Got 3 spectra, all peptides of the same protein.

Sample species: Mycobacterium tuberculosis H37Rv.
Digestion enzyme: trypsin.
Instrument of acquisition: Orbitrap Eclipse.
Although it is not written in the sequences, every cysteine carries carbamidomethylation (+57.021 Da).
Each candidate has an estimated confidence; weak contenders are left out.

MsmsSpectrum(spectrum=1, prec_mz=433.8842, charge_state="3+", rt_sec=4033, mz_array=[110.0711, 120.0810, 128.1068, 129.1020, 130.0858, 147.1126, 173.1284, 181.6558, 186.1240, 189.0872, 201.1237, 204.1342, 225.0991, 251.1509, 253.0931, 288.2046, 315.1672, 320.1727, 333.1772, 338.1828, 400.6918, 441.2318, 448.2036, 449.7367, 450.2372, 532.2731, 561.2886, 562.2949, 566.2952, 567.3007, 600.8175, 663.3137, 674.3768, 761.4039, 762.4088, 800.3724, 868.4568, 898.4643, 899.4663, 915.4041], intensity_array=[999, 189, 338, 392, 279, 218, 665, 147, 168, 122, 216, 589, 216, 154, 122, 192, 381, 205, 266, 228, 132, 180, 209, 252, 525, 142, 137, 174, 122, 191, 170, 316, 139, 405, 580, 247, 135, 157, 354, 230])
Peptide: TGIIDHMDEIR (very strong, 99%)
Annotation: 110.0711 (H immonium); 288.2046 (y2); 400.6918 (y6++); 532.2731 (y4); 663.3137 (y5); 800.3724 (y6); 915.4041 (y7)

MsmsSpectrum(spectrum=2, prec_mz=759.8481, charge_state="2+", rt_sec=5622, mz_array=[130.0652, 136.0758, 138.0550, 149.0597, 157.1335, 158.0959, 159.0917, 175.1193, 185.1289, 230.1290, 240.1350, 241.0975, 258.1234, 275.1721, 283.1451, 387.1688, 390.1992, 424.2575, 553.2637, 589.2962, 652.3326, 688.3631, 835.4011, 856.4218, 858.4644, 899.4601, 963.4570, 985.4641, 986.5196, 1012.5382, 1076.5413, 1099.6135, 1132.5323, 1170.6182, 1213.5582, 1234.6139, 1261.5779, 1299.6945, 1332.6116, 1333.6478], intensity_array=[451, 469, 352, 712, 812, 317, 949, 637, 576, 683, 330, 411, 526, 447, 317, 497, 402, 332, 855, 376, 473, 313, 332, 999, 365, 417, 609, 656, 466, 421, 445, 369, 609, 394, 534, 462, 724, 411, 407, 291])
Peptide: WAEFEGFVYDQK (very strong, 99%)
Annotation: 136.0758 (Y immonium); 159.0917 (W immonium); 230.1290 (a2); 258.1234 (b2); 275.1721 (y2); 387.1688 (b3); 390.1992 (y3); 553.2637 (y4); 652.3326 (y5); 856.4218 (y7); 985.4641 (y8); 1132.5323 (y9); 1261.5779 (y10); 1332.6116 (y11)
Probably co-isolated: AIVSAIQM[+15.9949]VADIDR/2 at m/z 759.40, with 175.1193 (y1); 185.1289 (b2); 589.2962 (y5); 688.3631 (y6); 835.4011 (y7); 963.4570 (y8); 1076.5413 (y9); 1234.6139 (y11)

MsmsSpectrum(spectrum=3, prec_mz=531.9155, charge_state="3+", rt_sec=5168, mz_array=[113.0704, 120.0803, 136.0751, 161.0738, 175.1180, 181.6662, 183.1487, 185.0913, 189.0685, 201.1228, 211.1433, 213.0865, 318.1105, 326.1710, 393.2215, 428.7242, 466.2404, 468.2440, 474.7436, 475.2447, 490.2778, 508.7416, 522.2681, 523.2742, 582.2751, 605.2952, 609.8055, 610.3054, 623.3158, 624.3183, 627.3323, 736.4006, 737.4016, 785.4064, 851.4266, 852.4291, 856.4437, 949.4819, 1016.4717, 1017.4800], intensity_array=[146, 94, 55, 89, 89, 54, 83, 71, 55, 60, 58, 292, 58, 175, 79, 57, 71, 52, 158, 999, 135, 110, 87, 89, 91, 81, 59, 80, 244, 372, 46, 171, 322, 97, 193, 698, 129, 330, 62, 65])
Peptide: GMELFCAGTHPFAR (very strong, 99%)
Annotation: 120.0803 (F immonium); 161.0738 (a2); 175.1180 (y1); 189.0685 (b2); 318.1105 (b3); 393.2215 (y3); 428.7242 (y8++); 490.2778 (y4); 508.7416 (y9++); 582.2751 (y10++); 610.3054 (y5-NH3); 627.3323 (y5); 785.4064 (y7); 856.4437 (y8); 1016.4717 (y9); 1017.4800 (y9 isotope)
Probably co-isolated: LPDITEFAR/2 at m/z 531.29, with 211.1433 (b2); 326.1710 (b3); 522.2681 (y4); 623.3158 (y5); 736.4006 (y6); 851.4266 (y7)

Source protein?
Putative glutamate--cysteine ligase 2 (Rv0433, P9WPK9).

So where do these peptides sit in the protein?
GMELFCAGTHPFAR (94-107), WAEFEGFVYDQK (204-215), TGIIDHMDEIR (217-227).

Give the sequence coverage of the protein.
Covered: 37 of 376 residues = 10%.